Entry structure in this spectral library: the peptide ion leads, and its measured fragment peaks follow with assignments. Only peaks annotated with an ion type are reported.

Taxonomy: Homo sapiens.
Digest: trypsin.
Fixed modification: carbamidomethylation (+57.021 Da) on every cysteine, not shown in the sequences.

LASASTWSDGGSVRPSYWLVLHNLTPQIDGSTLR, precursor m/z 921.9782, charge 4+
254.15	20	b3-H2O
272.16	18	b3
325.19	12	b4-H2O
365.19	5	int. LHN
493.76	9	y9++
533.30	41	y5
648.32	11	y6
726.38	15	y13++
761.42	7	y7
782.92	6	y14++
889.47	5	y8
961.17	5	y26+++
986.52	100	y9
990.18	24	y27+++
1052.20	20	y28+++
1085.87	17	y29+++
1087.57	44	y10
1114.89	24	y30+++
1138.58	8	y31+++
1155.59	6	y20++
1167.58	24	y32+++
1200.65	30	y11
1314.70	41	y12
1451.75	26	y13
1484.75	5	y27++
1564.86	7	y14
P(correct): 0.99

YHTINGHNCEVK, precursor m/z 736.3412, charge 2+
110.07	16	immonium H
129.10	10	y1-H2O
246.18	11	y2
273.13	15	a2
301.13	100	b2
384.16	12	b3-H2O
402.17	22	b3
613.75	8	b10++
645.79	7	y11-H2O++
649.29	15	y5
727.33	10	precursor-H2O++
727.83	18	precursor-NH3++
843.37	10	y7
957.41	24	y8
1171.55	32	y10
P(correct): 0.99